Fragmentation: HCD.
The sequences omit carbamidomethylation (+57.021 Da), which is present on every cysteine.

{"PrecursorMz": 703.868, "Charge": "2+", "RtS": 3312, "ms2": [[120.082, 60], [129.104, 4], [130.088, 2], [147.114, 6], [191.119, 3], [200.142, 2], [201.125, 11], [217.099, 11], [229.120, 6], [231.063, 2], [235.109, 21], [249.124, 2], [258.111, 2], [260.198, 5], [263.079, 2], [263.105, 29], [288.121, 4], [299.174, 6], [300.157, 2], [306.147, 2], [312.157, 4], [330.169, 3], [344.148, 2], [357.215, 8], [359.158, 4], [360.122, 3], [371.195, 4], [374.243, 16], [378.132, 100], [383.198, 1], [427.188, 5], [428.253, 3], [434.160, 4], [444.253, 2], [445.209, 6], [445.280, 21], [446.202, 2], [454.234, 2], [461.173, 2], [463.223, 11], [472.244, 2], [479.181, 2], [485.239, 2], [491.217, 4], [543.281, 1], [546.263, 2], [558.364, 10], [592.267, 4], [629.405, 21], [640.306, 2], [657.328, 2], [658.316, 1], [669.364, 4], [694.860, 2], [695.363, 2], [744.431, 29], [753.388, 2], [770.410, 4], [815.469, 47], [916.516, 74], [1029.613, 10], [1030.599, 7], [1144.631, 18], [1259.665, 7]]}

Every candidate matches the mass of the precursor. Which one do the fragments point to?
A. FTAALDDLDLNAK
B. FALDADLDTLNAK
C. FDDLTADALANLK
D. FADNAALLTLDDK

Choice C (FDDLTADALANLK).

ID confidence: confident
Matched peaks: imm F (120.082); y_1-H2O (129.104); y_1-NH3 (130.088); y_1 (147.114); DL-CO internal (201.125); DL internal (229.120); DD internal (231.063); a_2 (235.109); ADA internal (258.111); y_2 (260.198); b_2 (263.105); TAD internal (288.121); LAN internal (299.174); DAL internal (300.157); DLT-H2O internal (312.157); DLT internal (330.169); DDL internal (344.148); y_3-NH3 (357.215); TADA internal (359.158); b_3-H2O (360.122); ADAL internal (371.195); y_3 (374.243); b_3 (378.132); y_4-NH3 (428.253); y_4 (445.280); a_4 (463.223); b_4 (491.217); y_5 (558.364); b_5 (592.267); y_6 (629.405); p-H2O^2+ (694.860); p-H2O^2+ iso1 (695.363); y_7 (744.431); y_8 (815.469); y_9 (916.516); y_11 (1144.631); y_12 (1259.665)